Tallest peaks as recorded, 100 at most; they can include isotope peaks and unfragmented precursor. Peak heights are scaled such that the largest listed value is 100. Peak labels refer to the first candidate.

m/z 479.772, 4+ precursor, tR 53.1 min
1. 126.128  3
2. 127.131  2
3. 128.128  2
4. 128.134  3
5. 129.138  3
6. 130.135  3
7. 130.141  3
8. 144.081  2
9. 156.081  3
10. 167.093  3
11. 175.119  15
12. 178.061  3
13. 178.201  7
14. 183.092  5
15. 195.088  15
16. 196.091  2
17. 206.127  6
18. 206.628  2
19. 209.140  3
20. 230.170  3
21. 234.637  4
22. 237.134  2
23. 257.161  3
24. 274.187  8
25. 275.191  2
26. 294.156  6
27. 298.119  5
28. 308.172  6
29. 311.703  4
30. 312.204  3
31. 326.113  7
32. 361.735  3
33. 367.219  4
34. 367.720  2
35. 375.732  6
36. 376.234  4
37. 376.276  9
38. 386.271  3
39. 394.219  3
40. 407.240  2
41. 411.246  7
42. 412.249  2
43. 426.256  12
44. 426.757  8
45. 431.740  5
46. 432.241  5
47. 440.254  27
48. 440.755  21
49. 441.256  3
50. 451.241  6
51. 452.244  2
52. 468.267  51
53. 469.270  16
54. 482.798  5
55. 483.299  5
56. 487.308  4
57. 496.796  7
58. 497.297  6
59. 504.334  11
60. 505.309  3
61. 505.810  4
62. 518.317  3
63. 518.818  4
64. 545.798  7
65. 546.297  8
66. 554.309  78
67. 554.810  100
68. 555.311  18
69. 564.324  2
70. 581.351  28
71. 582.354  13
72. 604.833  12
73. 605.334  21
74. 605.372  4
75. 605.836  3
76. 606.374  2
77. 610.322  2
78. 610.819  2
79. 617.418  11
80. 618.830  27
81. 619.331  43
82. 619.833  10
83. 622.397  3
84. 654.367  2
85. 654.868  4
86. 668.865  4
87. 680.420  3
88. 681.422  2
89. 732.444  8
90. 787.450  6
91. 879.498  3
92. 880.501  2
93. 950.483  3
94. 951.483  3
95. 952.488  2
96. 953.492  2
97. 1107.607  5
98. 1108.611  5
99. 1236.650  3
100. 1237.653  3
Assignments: y1 at 175.12, y2 at 274.19, y3 at 411.25, y3²⁺ at 206.13, y4 at 468.27, y4²⁺ at 234.64, y5 at 581.35, y6 at 680.42, b1 at 386.27, b3 at 622.40, b3²⁺ at 311.70, b4²⁺ at 375.73, b5 at 879.50, b5²⁺ at 440.25, b6²⁺ at 496.80, b7 at 1107.61, b7²⁺ at 554.31, b8 at 1236.65, b8²⁺ at 618.83, y2-NH3 at 257.16, y3-NH3 at 394.22, y4-NH3 at 451.24, y5-NH3 at 564.32, b3-NH3 at 605.37, b4-H2O at 732.44, b4-NH3²⁺ at 367.22, b5-NH3²⁺ at 431.74, b7-NH3²⁺ at 545.80, b8-NH3²⁺ at 610.32, internal GH-CO at 167.09, internal GH at 195.09, internal VH-CO at 209.14, internal VH at 237.13, internal GHV at 294.16, internal IGH at 308.17, internal VIGH at 407.24, tag ion at 230.17, tag reporter at 126.13, tag reporter at 127.13, tag reporter at 128.13, tag reporter at 128.13, tag reporter at 129.14, tag reporter at 130.14, tag reporter at 130.14, internal GH+i at 196.09, y3²⁺+i at 206.63, y2+i at 275.19, b4-NH3²⁺+i at 367.72, b4²⁺+i at 376.23, y3+i at 412.25, b5-NH3²⁺+i at 432.24, b5²⁺+i at 440.76, b5²⁺+2i at 441.26, y4-NH3+i at 452.24, y4+i at 469.27, b6²⁺+i at 497.30, b7-NH3²⁺+i at 546.30, b7²⁺+i at 554.81, b7²⁺+2i at 555.31, y5+i at 582.35, b3-NH3+i at 606.37, b8-NH3²⁺+i at 610.82, y6+i at 681.42, b5+i at 880.50, b7+i at 1108.61, b8+i at 1237.65
Ranking:
#1 [TMT6plex]-RVHQEIDEVIGHVR: 99%
Modified residues: a TMT 6/10/11-plex tag on the N-terminus; Bonds covered: 12 of 13; Protein match: Cytochrome P450 2D26 (Cyp2d26, Q8CIM7); Location: 333-346; Organism: Mus musculus; Neutral mass: 1915.059 Da

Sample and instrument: Organism(s): Mus musculus. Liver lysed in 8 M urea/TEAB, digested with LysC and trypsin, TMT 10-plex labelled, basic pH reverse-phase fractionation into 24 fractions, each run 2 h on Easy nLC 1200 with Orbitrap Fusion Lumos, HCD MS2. Conditions of this sample: run type: fraction series; material: liver; genotype: Hlcs floxed; time: 24 h fasted; tmt mix: eGFP-injected control and iCre-injected Hlcs liver knockout; fraction: 16. The sample was digested using trypsin. The instrument in this experiment was Orbitrap Fusion Lumos; ions were fragmented by HCD.